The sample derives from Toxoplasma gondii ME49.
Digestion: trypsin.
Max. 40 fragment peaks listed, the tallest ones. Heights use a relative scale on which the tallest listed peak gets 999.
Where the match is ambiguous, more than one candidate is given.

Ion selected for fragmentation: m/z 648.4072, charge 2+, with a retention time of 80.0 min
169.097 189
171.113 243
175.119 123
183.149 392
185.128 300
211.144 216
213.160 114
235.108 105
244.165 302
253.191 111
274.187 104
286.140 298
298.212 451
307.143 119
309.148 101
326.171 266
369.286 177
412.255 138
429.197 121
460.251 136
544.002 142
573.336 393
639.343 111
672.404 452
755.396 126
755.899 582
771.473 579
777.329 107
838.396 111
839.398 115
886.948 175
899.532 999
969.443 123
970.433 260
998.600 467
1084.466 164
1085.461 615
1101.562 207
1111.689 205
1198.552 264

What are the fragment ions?
ion	m/z
LG internal	171.113
y1	175.119
b2	185.128
LV internal	213.160
y2	274.187
GEV internal	286.140
b3	298.212
ALVQ internal	412.255
y4	460.251
y5	573.336
y6	672.404
y7	771.473
y8	899.532
y9	998.600
y10	1111.689

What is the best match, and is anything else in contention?
LALVQVVLGEVR, probability 0.99

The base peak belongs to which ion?
The peak at m/z 899.532 is the ion y8, which here means the last 8 residues (QVVLGEVR), charge 1+.

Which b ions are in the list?
b2 and b3.